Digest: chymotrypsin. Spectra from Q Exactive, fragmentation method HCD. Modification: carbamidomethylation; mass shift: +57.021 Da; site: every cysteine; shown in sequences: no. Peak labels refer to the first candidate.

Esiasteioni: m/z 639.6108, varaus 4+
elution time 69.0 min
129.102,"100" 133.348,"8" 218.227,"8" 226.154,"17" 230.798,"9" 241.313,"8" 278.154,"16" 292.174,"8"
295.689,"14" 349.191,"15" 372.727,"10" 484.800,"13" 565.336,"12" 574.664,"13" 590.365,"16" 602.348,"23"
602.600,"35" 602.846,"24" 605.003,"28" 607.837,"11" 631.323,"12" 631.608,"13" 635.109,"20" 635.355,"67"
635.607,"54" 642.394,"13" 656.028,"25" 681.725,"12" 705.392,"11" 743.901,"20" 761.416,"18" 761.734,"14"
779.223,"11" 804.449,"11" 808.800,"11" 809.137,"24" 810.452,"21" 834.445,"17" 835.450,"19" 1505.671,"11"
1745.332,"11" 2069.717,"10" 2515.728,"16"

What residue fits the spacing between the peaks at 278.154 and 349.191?
The residue mass of alanine (A) is 71.037, which matches the gap of 71.037.

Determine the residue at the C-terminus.
M (methionine).

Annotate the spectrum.
129.10 b2++ | 226.15 internal PK | 278.15 y2+ | 295.69 y5++ | 349.19 y3+ | 484.80 b8++ | 574.66 b16+++ | 590.37 y5+ | 605.00 y17+++ | 631.32 y12++ | 635.11 precursor-H2O++++ | 635.36 precursor-NH3++++ | 635.61 precursor-NH3++++ isotope | 642.39 b5+ | 656.03 b18+++ | 705.39 y6+ | 743.90 y14++ | 834.45 y7+ | 835.45 y7+ isotope

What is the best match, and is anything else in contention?
KKQEKTPKTPKGPSSVEDIKAKM (high, 99%)

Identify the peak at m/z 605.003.
Ion: y17+++. m/z: 605.003. Corresponds to the last 17 residues (PKTPKGPSSVEDIKAKM), charge 3+.

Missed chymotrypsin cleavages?
Count: 0.

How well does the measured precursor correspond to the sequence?
Since the calculated m/z is 639.6111, the error works out to -0.5 ppm.

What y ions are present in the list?
y2, y3, y5, y6, y7, y12, y14 and y17.